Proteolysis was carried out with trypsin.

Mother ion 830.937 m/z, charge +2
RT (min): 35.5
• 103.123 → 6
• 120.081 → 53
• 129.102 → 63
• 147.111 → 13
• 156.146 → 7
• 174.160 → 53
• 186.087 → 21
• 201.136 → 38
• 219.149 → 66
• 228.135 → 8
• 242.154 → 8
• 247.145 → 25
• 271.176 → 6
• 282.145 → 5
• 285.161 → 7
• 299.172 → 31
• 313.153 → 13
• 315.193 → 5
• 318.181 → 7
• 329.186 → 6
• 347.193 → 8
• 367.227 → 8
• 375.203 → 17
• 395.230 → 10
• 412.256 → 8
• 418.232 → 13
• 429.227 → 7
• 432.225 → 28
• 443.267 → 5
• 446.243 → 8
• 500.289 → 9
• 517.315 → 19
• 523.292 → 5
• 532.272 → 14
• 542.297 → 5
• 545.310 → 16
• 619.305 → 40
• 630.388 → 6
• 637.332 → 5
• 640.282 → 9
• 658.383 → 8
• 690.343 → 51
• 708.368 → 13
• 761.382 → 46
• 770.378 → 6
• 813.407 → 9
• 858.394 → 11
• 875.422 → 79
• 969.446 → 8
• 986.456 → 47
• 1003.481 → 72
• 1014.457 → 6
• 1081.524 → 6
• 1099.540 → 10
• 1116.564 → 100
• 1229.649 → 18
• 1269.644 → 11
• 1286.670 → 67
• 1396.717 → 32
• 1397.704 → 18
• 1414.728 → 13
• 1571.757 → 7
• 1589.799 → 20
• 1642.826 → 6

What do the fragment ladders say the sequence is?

The precursor appears at m/z 830.937 with charge 2+; its neutral mass is 1659.859 Da.

y fragments, read from the C-terminus, starting with one water and one proton (19.018):
y1 147.111: +128.093 = K
y3 347.193: +200.082 = perhaps A + E (order unknown)
y4 418.232: +71.039 = A
y5 532.272: +114.040 = N
y6 619.305: +87.033 = S
y7 690.343: +71.038 = A
y8 761.382: +71.039 = A
y9 875.422: +114.040 = N
y10 1003.481: +128.059 = Q
y11 1116.564: +113.083 = L/I
y12 1229.649: +113.085 = L/I
y13 1286.670: +57.021 = G
y14 1414.728: +128.058 = Q
Difference between MH+ and the last y ion: 246.14 = perhaps F + V (order unknown)

b series from the N-terminal end, starting value H+ (1.007):
b2 247.145: +246.138 = perhaps F + V (order unknown)
b3 375.203: +128.058 = Q
b4 432.225: +57.022 = G
b5 545.310: +113.085 = L/I

The steps fix [246.138]QGLLQNAASNA[200.082]K, where a mass stands for residues that they leave open. L stands for leucine or isoleucine, which have the same mass.

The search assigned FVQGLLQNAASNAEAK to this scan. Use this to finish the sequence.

246.138 Da is FV, whose residues add up to 246.137.
200.082 Da is EA, whose residues add up to 200.080.
The peptide's calculated mass is 1659.858 Da.

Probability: 0.99
Matched peaks: 1116.56: y(11), 875.42: y(9), 1003.48: y(10), 1286.67: y(13), 219.15: a(2), 129.10: y(1)-H2O, 120.08: imm F, 690.34: y(7), 986.46: y(10)-NH3, 761.38: y(8), 619.31: y(6), 1396.72: y(14)-H2O, 299.17: internal QGL, 432.23: b(4), 247.15: b(2), 186.09: internal QG, 517.32: a(5), 1229.65: y(12), 1397.70: y(14)-NH3, 375.20: b(3), 545.31: b(5), 532.27: y(5), 418.23: y(4), 1414.73: y(14), 147.11: y(1), 858.39: y(9)-NH3, 1269.64: y(13)-NH3, 1099.54: y(11)-NH3, 228.14: internal VQ, 347.19: y(3), 412.26: internal QGLL, 329.19: y(3)-H2O